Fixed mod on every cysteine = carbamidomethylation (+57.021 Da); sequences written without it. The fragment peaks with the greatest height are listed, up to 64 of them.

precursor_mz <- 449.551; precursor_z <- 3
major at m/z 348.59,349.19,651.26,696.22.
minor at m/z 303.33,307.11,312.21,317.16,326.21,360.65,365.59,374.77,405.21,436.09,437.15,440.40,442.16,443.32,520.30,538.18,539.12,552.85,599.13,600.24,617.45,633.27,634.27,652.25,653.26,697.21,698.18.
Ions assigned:
317.16  b(6)-H2O++
326.21  b(6)++
348.59  y(5)++
374.77  b(7)++
405.21  y(6)++
436.09  y(3)
437.15  y(3) iso1
538.18  b(5)
539.12  b(5) iso1
599.13  y(4)
600.24  y(4) iso1
617.45  y(10)++
633.27  b(6)-H2O
634.27  b(6)-H2O iso1
651.26  b(6)
652.25  b(6) iso1
696.22  y(5)
697.21  y(5) iso1
Matches:
* IHTGELPYECK, probability 0.99
Modified residues: only the fixed ones | Formula: C59H91N15O19S | Intensity explained: 82% | Bonds covered: 5 of 10 | Neutral mass: 1345.631 Da

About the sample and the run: Experimental condition: run type: standard; material: synthetic tryptic peptide pool. Instrument: Orbitrap Fusion ETD, CID. Fragment tolerance: 0.5 m/z. No biological sample was used; the peptides were synthesised.